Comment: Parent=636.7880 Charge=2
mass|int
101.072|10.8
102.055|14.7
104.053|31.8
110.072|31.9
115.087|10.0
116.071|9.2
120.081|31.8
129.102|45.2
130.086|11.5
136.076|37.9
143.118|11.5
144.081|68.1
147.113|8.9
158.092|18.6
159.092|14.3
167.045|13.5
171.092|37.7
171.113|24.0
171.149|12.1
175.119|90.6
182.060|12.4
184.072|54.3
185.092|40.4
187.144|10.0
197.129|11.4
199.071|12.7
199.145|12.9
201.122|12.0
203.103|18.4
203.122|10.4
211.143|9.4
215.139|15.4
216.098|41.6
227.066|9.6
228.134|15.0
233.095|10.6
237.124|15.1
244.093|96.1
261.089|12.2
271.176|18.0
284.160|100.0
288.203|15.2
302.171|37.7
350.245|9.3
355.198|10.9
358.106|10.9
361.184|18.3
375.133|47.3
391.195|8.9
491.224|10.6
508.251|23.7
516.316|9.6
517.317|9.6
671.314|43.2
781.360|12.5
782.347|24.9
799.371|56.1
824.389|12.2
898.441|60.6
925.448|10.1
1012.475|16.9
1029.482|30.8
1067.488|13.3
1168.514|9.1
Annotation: no ion series assigned
Rank 1: unidentified

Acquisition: The origin of the sample is Neurospora crassa. Protein digestion was performed with trypsin. Spectra from Q Exactive.